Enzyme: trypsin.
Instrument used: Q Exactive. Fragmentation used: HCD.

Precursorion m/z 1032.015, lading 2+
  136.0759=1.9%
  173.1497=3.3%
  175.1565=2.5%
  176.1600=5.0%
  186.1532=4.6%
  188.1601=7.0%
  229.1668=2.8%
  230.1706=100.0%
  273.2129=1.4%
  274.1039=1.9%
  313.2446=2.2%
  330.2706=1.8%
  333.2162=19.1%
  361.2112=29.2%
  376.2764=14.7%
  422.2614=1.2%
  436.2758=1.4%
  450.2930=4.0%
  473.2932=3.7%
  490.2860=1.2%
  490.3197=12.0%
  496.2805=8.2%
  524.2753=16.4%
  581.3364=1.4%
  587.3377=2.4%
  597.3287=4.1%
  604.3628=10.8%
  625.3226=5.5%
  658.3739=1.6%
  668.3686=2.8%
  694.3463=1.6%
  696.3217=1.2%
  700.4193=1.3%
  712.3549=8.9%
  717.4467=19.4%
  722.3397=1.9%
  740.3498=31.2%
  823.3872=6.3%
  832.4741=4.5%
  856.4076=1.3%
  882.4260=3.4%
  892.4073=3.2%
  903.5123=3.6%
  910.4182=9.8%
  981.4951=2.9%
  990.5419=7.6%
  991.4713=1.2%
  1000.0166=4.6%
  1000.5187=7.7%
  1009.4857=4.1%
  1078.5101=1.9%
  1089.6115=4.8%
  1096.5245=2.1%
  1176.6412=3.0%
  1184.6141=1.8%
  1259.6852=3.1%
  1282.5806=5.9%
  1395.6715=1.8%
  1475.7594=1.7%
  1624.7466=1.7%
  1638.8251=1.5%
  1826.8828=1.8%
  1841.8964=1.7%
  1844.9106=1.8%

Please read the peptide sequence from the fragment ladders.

Precursor m/z = 1032.015, charge = 2+, neutral mass = 2062.015 Da.

The y series is read from the C-terminus and starts from water plus a proton (19.018):
y1 376.2764: +357.2586 = K(+229.16)
y2 490.3197: +114.0433 = N
y3 604.3628: +114.0431 = N
y4 717.4467: +113.0839 = L/I
y5 832.4741: +115.0274 = D
y6 903.5123: +71.0382 = A
y7 990.5419: +87.0296 = S
y8 1089.6115: +99.0696 = V
y9 1176.6412: +87.0297 = S
Intact peptide (MH+) less the final y ion: 886.38 = an unread stretch

b ladder, starting at 1.007 for a proton, read from the N-terminus:
b1 361.2112: +360.2039 = M with the terminal +229.16
b2 524.2753: +163.0641 = Y
b3 625.3226: +101.0473 = T
b4 740.3498: +115.0272 = D

Between the cleavages of b 740.3498 and y 1176.6412, by the precursor mass: 147.04 = M(+15.99)

The spectrum matches [TMT6plex]-MYTDM[Oxidation]SVSADLNNK[TMT6plex], whose calculated mass is 2062.012 Da. These steps cannot tell L from I.

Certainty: 99%
Fragment matches: 136.0759 is imm Y | 230.1706 is tag ion | 274.1039 is int SAD | 333.2162 is a1 | 361.2112 is b1 | 376.2764 is y1 | 473.2932 is y2-NH3 | 490.3197 is y2 | 496.2805 is a2 | 524.2753 is b2 | 587.3377 is y3-NH3 | 597.3287 is a3 | 604.3628 is y3 | 625.3226 is b3 | 700.4193 is y4-NH3 | 712.3549 is a4 | 717.4467 is y4 | 722.3397 is b4-H2O | 740.3498 is b4 | 823.3872 is b5-CH4SO | 832.4741 is y5 | 903.5123 is y6 | 910.4182 is b6-CH4SO | 990.5419 is y7 | 1000.0166 is precursor-CH4SO 2+ | 1000.5187 is precursor-CH4SO 2+ isotope | 1009.4857 is b7-CH4SO | 1089.6115 is y8 | 1096.5245 is b8-CH4SO | 1176.6412 is y9 | 1259.6852 is y10-CH4SO | 1282.5806 is b10-CH4SO | 1395.6715 is b11-CH4SO | 1475.7594 is y12-CH4SO | 1638.8251 is y13-CH4SO